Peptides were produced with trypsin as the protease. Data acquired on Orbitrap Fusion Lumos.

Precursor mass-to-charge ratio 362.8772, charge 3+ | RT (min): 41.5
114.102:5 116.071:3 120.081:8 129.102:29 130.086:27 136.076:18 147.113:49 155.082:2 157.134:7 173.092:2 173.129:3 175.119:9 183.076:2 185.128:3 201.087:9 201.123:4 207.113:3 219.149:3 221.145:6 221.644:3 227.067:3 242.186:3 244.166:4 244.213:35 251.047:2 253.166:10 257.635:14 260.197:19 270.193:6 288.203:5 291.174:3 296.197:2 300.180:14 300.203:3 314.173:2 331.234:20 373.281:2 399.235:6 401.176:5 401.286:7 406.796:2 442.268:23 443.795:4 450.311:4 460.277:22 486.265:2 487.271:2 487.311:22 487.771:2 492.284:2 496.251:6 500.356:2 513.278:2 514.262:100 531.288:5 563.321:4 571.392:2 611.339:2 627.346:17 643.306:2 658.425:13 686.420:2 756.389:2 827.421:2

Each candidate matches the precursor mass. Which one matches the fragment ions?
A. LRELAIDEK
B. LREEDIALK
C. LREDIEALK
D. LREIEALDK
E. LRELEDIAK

C, which is LREDIEALK. For the b and y ions, the match counts are 4 for A, 9 for B, 13 for C, 4 for D and 6 for E.

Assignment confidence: 99%
Ions assigned: y1-H2O at 129.102; y1-NH3 at 130.086; y1 at 147.113; int. AL-CO at 157.134; int. EA-CO at 173.092; int. EA-H2O at 183.076; int. AL at 185.128; int. EA at 201.087; y2-H2O at 242.186; b2-NH3 at 253.166; b4²⁺ at 257.635; y2 at 260.197; b2 at 270.193; b5²⁺ at 314.173; y3 at 331.234; b3 at 399.235; int. RED at 401.176; y4-H2O at 442.268; y4 at 460.277; a4 at 486.265; y8²⁺ at 487.271; y8²⁺+i at 487.771; b4-H2O at 496.251; b4 at 514.262; b5 at 627.346; b6 at 756.389; b7 at 827.421